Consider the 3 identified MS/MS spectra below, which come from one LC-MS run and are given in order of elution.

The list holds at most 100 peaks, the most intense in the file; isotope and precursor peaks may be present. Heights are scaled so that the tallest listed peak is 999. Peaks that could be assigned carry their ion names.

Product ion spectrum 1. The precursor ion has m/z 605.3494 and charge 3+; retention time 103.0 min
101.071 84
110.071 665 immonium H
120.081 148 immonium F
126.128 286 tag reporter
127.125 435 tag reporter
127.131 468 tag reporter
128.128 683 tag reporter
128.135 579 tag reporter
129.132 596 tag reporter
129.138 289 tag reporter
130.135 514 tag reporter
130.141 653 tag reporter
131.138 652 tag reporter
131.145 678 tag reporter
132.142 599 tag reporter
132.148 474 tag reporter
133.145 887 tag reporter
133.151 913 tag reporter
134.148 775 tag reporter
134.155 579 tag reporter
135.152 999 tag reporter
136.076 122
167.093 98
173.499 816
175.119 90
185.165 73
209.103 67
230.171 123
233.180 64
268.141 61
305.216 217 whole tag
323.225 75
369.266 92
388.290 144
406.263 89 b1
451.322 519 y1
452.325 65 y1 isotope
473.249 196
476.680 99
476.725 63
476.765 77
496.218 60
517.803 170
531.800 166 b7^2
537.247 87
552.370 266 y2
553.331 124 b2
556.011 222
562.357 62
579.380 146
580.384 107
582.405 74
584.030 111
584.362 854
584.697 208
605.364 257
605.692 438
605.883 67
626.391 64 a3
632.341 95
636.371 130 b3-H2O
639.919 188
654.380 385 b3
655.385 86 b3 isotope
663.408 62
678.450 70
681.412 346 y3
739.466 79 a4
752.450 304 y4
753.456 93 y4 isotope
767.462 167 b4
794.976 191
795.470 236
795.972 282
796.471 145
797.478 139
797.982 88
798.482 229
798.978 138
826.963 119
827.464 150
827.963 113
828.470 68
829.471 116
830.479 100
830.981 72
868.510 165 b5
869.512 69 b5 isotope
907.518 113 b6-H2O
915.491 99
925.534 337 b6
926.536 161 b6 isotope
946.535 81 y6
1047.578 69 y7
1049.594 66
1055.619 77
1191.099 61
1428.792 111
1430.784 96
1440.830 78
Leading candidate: [+304.2071]-TFTITGHAETK[+304.2071]
How sure: secure, 99%
Could also be: none
PTMs: a TMTpro tag on the N-terminus and a TMTpro tag on K11 | Share of listed intensity explained: 66% | Cleavages seen: 10 of 10 | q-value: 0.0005

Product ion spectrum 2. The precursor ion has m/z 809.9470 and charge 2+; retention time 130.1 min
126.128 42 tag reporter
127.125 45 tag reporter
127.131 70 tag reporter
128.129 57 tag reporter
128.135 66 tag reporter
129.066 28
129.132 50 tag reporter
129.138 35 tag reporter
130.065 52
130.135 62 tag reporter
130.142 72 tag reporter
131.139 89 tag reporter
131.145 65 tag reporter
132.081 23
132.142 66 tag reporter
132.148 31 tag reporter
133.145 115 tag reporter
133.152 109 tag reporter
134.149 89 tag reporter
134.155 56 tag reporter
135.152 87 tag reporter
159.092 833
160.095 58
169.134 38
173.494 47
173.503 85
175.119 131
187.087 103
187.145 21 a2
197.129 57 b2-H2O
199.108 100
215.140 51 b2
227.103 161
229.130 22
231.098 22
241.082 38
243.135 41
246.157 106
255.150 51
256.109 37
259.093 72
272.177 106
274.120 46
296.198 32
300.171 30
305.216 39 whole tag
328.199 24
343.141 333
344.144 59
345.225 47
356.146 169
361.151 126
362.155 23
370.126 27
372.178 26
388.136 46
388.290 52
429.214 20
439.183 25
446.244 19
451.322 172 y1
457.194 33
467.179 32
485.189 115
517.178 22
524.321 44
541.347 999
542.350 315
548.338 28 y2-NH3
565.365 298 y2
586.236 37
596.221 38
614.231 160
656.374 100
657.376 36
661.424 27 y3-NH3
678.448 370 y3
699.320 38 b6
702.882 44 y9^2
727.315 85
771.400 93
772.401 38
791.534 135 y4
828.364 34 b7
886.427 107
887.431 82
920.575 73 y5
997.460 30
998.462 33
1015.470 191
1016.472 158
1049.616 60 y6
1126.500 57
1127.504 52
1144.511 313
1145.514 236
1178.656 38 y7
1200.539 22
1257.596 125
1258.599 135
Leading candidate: LTPEEEEILNK[+304.2071]
How sure: secure, 99%
Could also be: none
PTMs: a TMTpro tag on K11 | Share of listed intensity explained: 28% | Cleavages seen: 8 of 10 | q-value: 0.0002

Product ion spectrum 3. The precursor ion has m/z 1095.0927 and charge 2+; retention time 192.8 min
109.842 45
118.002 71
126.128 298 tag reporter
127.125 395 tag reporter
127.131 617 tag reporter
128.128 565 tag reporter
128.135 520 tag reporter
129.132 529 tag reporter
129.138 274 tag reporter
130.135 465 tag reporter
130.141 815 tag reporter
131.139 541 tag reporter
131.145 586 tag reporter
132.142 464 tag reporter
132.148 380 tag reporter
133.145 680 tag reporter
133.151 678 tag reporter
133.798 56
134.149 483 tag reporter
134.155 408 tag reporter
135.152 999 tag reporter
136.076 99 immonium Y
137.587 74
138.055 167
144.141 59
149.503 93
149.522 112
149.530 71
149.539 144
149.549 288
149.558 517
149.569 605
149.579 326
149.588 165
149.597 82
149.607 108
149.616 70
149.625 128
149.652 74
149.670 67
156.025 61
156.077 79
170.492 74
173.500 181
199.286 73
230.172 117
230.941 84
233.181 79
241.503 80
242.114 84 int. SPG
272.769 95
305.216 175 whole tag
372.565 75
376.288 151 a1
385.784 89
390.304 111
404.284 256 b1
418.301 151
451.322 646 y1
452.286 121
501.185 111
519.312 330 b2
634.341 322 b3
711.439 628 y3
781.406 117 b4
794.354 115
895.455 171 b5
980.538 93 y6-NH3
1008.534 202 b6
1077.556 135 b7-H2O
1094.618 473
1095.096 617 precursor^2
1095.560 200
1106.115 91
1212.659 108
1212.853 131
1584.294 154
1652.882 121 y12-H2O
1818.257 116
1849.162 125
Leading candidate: [+304.2071]-VN[+0.9840]DFNLSPGTQPYK[+304.2071]
How sure: secure, 99%
Could also be: none
PTMs: a TMTpro tag on the N-terminus, deamidation on N2 and a TMTpro tag on K14 | Share of listed intensity explained: 68% | Cleavages seen: 8 of 13 | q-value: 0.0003

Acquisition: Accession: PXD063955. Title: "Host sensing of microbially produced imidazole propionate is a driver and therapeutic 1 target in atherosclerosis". Sample organism: Mus musculus. Digest: trypsin. Setup: Orbitrap Fusion, HCD.